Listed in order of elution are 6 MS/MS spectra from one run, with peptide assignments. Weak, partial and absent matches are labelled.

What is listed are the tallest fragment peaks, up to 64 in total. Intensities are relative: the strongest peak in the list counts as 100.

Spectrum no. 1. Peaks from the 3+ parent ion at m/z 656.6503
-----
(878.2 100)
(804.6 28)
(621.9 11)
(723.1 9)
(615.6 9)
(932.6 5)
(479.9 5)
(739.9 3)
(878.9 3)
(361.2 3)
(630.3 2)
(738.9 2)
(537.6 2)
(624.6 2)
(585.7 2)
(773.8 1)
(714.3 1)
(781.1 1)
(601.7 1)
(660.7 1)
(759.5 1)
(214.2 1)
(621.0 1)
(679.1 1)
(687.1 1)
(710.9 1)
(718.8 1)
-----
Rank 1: NVFYELEDVRD(cam)IQDR
Probability correct: 0.15
Other candidates: NVFYELEDVRDIQD(cam)R (0.15)
Marked peaks (best match):
-----
(878.2 100) [y13²⁺]
(804.6 28) [y12²⁺]
(621.9 11) [unknown]
(723.1 9) [y11²⁺]
(615.6 9) [unknown]
(932.6 5) [unknown]
(479.9 5) [y7²⁺]
(739.9 3) [unknown]
(878.9 3) [unknown]
(361.2 3) [b3]
(630.3 2) [unknown]
(738.9 2) [unknown]
(537.6 2) [unknown]
(624.6 2) [unknown]
(585.7 2) [unknown]
(773.8 1) [unknown]
(714.3 1) [unknown]
(781.1 1) [unknown]
(601.7 1) [unknown]
(660.7 1) [unknown]
(759.5 1) [unknown]
(214.2 1) [unknown]
(621.0 1) [unknown]
(679.1 1) [unknown]
(687.1 1) [unknown]
(710.9 1) [unknown]
(718.8 1) [unknown]
-----

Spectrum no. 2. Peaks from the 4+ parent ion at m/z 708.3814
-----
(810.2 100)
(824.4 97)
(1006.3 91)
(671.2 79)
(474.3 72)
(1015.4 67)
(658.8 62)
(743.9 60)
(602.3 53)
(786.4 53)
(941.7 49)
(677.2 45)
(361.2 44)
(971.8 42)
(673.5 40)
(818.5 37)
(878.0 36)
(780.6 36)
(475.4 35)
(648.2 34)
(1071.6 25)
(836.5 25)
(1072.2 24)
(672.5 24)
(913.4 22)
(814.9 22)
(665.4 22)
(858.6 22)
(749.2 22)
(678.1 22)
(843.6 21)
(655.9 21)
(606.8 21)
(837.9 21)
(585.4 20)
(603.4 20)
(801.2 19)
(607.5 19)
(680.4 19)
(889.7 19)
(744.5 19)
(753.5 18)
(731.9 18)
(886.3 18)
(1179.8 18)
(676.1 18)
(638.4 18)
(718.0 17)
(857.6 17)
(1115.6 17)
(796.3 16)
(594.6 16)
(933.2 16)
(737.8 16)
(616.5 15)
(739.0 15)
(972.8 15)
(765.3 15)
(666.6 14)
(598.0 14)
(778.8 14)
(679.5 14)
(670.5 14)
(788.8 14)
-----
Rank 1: (fo)-KKPDPLEIGYQAHLPPESLSQLVSR
Probability correct: 0.60
Other candidates: KK(fo)PDPLEIGYQAHLPPESLSQLVSR (0.05); K(fo)KPDPLEIGYQAHLPPESLSQLVSR (0.05)
Marked peaks (best match):
-----
(810.2 100) [b14²⁺]
(824.4 97) [b22³⁺]
(1006.3 91) [unknown]
(671.2 79) [unknown]
(474.3 72) [y4]
(1015.4 67) [b18²⁺]
(658.8 62) [unknown]
(743.9 60) [b20³⁺]
(602.3 53) [y5]
(786.4 53) [b21³⁺]
(941.7 49) [y17²⁺]
(677.2 45) [b18³⁺]
(361.2 44) [y3]
(971.8 42) [b17²⁺]
(673.5 40) [unknown]
(818.5 37) [unknown]
(878.0 36) [unknown]
(780.6 36) [unknown]
(475.4 35) [unknown]
(648.2 34) [b17³⁺]
(1071.6 25) [b19²⁺]
(836.5 25) [b7]
(1072.2 24) [unknown]
(672.5 24) [unknown]
(913.4 22) [y16²⁺]
(814.9 22) [unknown]
(665.4 22) [unknown]
(858.6 22) [b15²⁺]
(749.2 22) [unknown]
(678.1 22) [unknown]
(843.6 21) [unknown]
(655.9 21) [unknown]
(606.8 21) [y11²⁺]
(837.9 21) [unknown]
(585.4 20) [b10²⁺]
(603.4 20) [y5 iso1]
(801.2 19) [unknown]
(607.5 19) [unknown]
(680.4 19) [unknown]
(889.7 19) [unknown]
(744.5 19) [b13-H2O²⁺]
(753.5 18) [b13²⁺]
(731.9 18) [y13²⁺]
(886.3 18) [unknown]
(1179.8 18) [unknown]
(676.1 18) [unknown]
(638.4 18) [unknown]
(718.0 17) [unknown]
(857.6 17) [unknown]
(1115.6 17) [y10]
(796.3 16) [unknown]
(594.6 16) [unknown]
(933.2 16) [unknown]
(737.8 16) [unknown]
(616.5 15) [unknown]
(739.0 15) [unknown]
(972.8 15) [unknown]
(765.3 15) [unknown]
(666.6 14) [unknown]
(598.0 14) [unknown]
(778.8 14) [unknown]
(679.5 14) [unknown]
(670.5 14) [unknown]
(788.8 14) [unknown]
-----

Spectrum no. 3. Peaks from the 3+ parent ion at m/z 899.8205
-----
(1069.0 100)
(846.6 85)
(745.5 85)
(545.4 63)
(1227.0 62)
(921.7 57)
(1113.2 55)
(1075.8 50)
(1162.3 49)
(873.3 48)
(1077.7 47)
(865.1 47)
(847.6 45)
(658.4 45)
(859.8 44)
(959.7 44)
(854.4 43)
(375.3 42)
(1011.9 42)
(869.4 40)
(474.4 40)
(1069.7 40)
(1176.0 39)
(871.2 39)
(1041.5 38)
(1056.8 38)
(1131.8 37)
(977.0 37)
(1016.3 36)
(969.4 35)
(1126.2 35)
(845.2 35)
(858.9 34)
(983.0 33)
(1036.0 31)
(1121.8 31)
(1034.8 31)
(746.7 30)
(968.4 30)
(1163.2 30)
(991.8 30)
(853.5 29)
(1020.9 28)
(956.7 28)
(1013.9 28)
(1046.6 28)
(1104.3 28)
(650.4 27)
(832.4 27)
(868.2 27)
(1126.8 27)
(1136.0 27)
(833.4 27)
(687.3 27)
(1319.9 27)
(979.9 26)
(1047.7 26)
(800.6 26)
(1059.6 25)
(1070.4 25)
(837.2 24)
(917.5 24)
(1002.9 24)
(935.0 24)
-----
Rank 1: no reliable match

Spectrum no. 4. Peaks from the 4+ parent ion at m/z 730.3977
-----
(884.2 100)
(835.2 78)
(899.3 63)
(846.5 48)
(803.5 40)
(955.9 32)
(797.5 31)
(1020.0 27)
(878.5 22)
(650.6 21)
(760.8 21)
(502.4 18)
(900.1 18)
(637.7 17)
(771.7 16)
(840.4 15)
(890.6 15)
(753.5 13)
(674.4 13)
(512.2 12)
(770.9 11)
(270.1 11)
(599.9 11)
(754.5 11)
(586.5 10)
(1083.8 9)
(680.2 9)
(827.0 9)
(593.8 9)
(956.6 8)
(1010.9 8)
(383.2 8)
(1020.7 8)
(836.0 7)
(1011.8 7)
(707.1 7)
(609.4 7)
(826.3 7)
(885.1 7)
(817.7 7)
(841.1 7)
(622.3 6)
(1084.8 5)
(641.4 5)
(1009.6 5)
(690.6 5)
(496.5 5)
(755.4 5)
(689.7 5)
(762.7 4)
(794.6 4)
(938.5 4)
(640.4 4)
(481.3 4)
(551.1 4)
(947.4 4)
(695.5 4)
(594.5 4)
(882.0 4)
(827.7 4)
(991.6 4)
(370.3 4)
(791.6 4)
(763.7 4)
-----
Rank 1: (fo)-LQLEQIQQLQQQLQLQLEEQKQR
Probability correct: 0.85
Marked peaks:
-----
(884.2 100) [y21³⁺]
(835.2 78) [y13²⁺]
(899.3 63) [y14²⁺]
(846.5 48) [y20³⁺]
(803.5 40) [y19³⁺]
(955.9 32) [y15²⁺]
(797.5 31) [unknown]
(1020.0 27) [y16²⁺]
(878.5 22) [unknown]
(650.6 21) [y10²⁺]
(760.8 21) [unknown]
(502.4 18) [unknown]
(900.1 18) [unknown]
(637.7 17) [y15³⁺]
(771.7 16) [unknown]
(840.4 15) [unknown]
(890.6 15) [unknown]
(753.5 13) [b6]
(674.4 13) [unknown]
(512.2 12) [b4]
(770.9 11) [y12²⁺]
(270.1 11) [b2]
(599.9 11) [y14³⁺]
(754.5 11) [unknown]
(586.5 10) [y9²⁺]
(1083.8 9) [y17²⁺]
(680.2 9) [y16³⁺]
(827.0 9) [unknown]
(593.8 9) [unknown]
(956.6 8) [unknown]
(1010.9 8) [unknown]
(383.2 8) [b3]
(1020.7 8) [unknown]
(836.0 7) [unknown]
(1011.8 7) [unknown]
(707.1 7) [y11²⁺]
(609.4 7) [unknown]
(826.3 7) [unknown]
(885.1 7) [unknown]
(817.7 7) [unknown]
(841.1 7) [unknown]
(622.3 6) [b5-H2O]
(1084.8 5) [unknown]
(641.4 5) [unknown]
(1009.6 5) [b8]
(690.6 5) [unknown]
(496.5 5) [unknown]
(755.4 5) [unknown]
(689.7 5) [unknown]
(762.7 4) [unknown]
(794.6 4) [unknown]
(938.5 4) [unknown]
(640.4 4) [b5]
(481.3 4) [unknown]
(551.1 4) [unknown]
(947.4 4) [unknown]
(695.5 4) [unknown]
(594.5 4) [unknown]
(882.0 4) [unknown]
(827.7 4) [unknown]
(991.6 4) [unknown]
(370.3 4) [unknown]
(791.6 4) [unknown]
(763.7 4) [unknown]
-----

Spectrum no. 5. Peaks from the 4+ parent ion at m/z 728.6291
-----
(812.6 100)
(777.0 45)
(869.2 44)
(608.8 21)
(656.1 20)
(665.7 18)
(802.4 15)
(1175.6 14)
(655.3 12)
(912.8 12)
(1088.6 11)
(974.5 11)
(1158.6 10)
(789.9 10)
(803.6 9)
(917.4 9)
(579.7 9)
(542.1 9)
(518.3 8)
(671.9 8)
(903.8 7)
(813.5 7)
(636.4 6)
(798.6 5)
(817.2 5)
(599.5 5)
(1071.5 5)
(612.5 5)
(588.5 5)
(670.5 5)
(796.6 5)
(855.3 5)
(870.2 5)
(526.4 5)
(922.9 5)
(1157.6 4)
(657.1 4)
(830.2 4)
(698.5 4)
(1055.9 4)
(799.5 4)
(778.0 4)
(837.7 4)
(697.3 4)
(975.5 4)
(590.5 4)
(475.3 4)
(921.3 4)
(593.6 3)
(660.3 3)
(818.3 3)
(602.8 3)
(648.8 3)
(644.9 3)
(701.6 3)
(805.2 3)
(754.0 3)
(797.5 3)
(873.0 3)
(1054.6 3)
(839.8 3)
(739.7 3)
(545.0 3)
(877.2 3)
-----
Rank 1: KQEIIKVTEQLIEAISNGDFES(fo)YTK
Probability correct: 0.55
Other candidates: KQEIIKVTEQLIEAISNGDFESYT(fo)K (0.35)
Marked peaks (best match):
-----
(812.6 100) [b14²⁺]
(777.0 45) [b13²⁺]
(869.2 44) [b15²⁺]
(608.8 21) [b16³⁺]
(656.1 20) [b11²⁺]
(665.7 18) [b18³⁺]
(802.4 15) [y6]
(1175.6 14) [y10]
(655.3 12) [y5]
(912.8 12) [b16²⁺]
(1088.6 11) [y9]
(974.5 11) [y8]
(1158.6 10) [unknown]
(789.9 10) [unknown]
(803.6 9) [unknown]
(917.4 9) [y7]
(579.7 9) [unknown]
(542.1 9) [b14³⁺]
(518.3 8) [unknown]
(671.9 8) [unknown]
(903.8 7) [unknown]
(813.5 7) [unknown]
(636.4 6) [unknown]
(798.6 5) [unknown]
(817.2 5) [unknown]
(599.5 5) [unknown]
(1071.5 5) [y9-NH3]
(612.5 5) [b5]
(588.5 5) [unknown]
(670.5 5) [unknown]
(796.6 5) [unknown]
(855.3 5) [unknown]
(870.2 5) [unknown]
(526.4 5) [unknown]
(922.9 5) [unknown]
(1157.6 4) [unknown]
(657.1 4) [unknown]
(830.2 4) [unknown]
(698.5 4) [unknown]
(1055.9 4) [unknown]
(799.5 4) [unknown]
(778.0 4) [unknown]
(837.7 4) [unknown]
(697.3 4) [unknown]
(975.5 4) [y8 iso1]
(590.5 4) [unknown]
(475.3 4) [unknown]
(921.3 4) [unknown]
(593.6 3) [unknown]
(660.3 3) [unknown]
(818.3 3) [unknown]
(602.8 3) [unknown]
(648.8 3) [unknown]
(644.9 3) [unknown]
(701.6 3) [unknown]
(805.2 3) [unknown]
(754.0 3) [unknown]
(797.5 3) [unknown]
(873.0 3) [unknown]
(1054.6 3) [unknown]
(839.8 3) [unknown]
(739.7 3) [unknown]
(545.0 3) [unknown]
(877.2 3) [unknown]
-----

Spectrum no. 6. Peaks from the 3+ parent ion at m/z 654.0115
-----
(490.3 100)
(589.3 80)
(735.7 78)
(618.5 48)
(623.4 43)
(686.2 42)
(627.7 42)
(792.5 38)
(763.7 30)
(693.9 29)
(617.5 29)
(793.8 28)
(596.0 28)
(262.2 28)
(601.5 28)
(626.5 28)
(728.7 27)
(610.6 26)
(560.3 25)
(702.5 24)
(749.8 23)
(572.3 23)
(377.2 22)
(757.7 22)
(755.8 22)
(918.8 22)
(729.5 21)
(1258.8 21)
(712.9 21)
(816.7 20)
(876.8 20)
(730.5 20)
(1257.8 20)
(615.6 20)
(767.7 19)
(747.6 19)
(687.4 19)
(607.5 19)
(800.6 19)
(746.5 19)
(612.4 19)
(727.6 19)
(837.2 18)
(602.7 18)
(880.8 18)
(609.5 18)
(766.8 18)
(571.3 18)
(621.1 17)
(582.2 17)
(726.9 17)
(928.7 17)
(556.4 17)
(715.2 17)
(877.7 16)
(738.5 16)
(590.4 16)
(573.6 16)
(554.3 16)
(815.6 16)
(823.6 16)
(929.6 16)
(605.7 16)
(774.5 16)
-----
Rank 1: SLEQ(deam)LDELITDLVIDSR
Probability correct: 0.90
Marked peaks:
-----
(490.3 100) [y4]
(589.3 80) [y5]
(735.7 78) [b13²⁺]
(618.5 48) [unknown]
(623.4 43) [unknown]
(686.2 42) [b12²⁺ or y12-H2O²⁺]
(627.7 42) [unknown]
(792.5 38) [b14²⁺]
(763.7 30) [unknown]
(693.9 29) [unknown]
(617.5 29) [unknown]
(793.8 28) [unknown]
(596.0 28) [unknown]
(262.2 28) [y2]
(601.5 28) [unknown]
(626.5 28) [unknown]
(728.7 27) [unknown]
(610.6 26) [unknown]
(560.3 25) [unknown]
(702.5 24) [y6]
(749.8 23) [unknown]
(572.3 23) [b5 or b10²⁺]
(377.2 22) [y3]
(757.7 22) [unknown]
(755.8 22) [unknown]
(918.8 22) [unknown]
(729.5 21) [unknown]
(1258.8 21) [b11]
(712.9 21) [unknown]
(816.7 20) [unknown]
(876.8 20) [unknown]
(730.5 20) [unknown]
(1257.8 20) [unknown]
(615.6 20) [unknown]
(767.7 19) [unknown]
(747.6 19) [unknown]
(687.4 19) [unknown]
(607.5 19) [unknown]
(800.6 19) [unknown]
(746.5 19) [unknown]
(612.4 19) [unknown]
(727.6 19) [unknown]
(837.2 18) [unknown]
(602.7 18) [unknown]
(880.8 18) [y15²⁺]
(609.5 18) [unknown]
(766.8 18) [unknown]
(571.3 18) [y5-H2O]
(621.1 17) [unknown]
(582.2 17) [unknown]
(726.9 17) [b13-H2O²⁺]
(928.7 17) [unknown]
(556.4 17) [unknown]
(715.2 17) [unknown]
(877.7 16) [unknown]
(738.5 16) [unknown]
(590.4 16) [y5 iso1]
(573.6 16) [unknown]
(554.3 16) [b5-H2O]
(815.6 16) [unknown]
(823.6 16) [unknown]
(929.6 16) [unknown]
(605.7 16) [unknown]
(774.5 16) [unknown]
-----

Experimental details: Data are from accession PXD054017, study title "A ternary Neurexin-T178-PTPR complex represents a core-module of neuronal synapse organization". The study's record names Mus musculus and Rattus norvegicus. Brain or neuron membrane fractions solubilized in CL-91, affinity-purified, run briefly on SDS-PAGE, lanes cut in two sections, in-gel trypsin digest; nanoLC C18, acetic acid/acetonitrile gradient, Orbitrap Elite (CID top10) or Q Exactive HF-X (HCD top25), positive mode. enzyme=trypsin. Fragment tolerance: 0.5 m/z.